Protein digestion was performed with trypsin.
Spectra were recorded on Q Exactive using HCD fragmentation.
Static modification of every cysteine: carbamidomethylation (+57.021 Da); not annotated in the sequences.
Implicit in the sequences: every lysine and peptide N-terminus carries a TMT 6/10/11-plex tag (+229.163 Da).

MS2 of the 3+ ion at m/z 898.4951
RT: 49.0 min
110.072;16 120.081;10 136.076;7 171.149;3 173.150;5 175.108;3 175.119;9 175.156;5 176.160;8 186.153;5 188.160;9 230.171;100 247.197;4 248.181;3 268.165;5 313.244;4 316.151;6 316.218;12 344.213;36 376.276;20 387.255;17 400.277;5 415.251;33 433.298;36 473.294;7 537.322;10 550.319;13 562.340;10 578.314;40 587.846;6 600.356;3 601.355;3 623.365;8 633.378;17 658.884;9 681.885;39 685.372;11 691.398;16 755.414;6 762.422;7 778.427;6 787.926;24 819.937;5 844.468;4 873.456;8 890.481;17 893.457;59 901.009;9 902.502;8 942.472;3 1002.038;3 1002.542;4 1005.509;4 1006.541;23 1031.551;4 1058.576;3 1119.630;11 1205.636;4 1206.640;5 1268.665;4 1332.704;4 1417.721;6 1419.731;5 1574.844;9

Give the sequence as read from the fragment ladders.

Precursor m/z 898.4951, charge 3+, neutral mass 2692.463 Da.

y series, C-terminal residue first, counted from water plus a proton (19.018):
y1 376.276: +357.258 = K(+229.16)
y2 433.298: +57.022 = G
y3 562.340: +129.042 = E
y4 633.378: +71.038 = A
y5 762.422: +129.044 = E
y6 890.481: +128.059 = Q
y7 1005.509: +115.028 = D
y(n) 1574.844: +569.335 = an unassigned stretch
The gap from the last y ion to the whole peptide (MH+) is 1118.63, which corresponds to an unassigned stretch

We read the b series from the N-terminus, starting from a proton (1.007):
b1 344.213: +343.206 = N with the terminal +229.16
b2 415.251: +71.038 = A
b3 578.314: +163.063 = Y
b4 691.398: +113.084 = L/I
b5 778.427: +87.029 = S
b6 893.457: +115.030 = D
b7 1006.541: +113.084 = L/I
b8 1119.630: +113.089 = L/I

From these steps alone: NAYLSDLL[569.335 Da]DQEAEGK. Any L could be I.

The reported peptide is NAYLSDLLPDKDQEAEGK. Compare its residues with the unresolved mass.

PDK[TMT6plex] accounts for the 569.335 gap (calc. 569.338).
Peptide mass: 2692.453 Da (calculated).

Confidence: 0.99
What each peak is:
m/z 136.08: immonium Y
m/z 230.17: tag ion
m/z 316.15: internal LSD
m/z 316.22: a1
m/z 344.21: b1
m/z 376.28: y1
m/z 387.26: a2
m/z 415.25: b2
m/z 433.30: y2
m/z 473.29: internal DK
m/z 550.32: a3
m/z 562.34: y3
m/z 578.31: b3
m/z 601.36: internal KDQ
m/z 633.38: y4
m/z 681.89: y8^2
m/z 685.37: internal PDKD
m/z 691.40: b4
m/z 762.42: y5
m/z 778.43: b5
m/z 787.93: y10^2
m/z 844.47: y11^2
m/z 873.46: y6-17
m/z 890.48: y6
m/z 893.46: b6
m/z 901.01: y12^2
m/z 902.50: b12^2
m/z 942.47: internal PDKDQE
m/z 1002.04: y14^2
m/z 1002.54: y14^2 iso1
m/z 1005.51: y7
m/z 1006.54: b7
m/z 1058.58: y15^2
m/z 1119.63: b8
m/z 1574.84: y10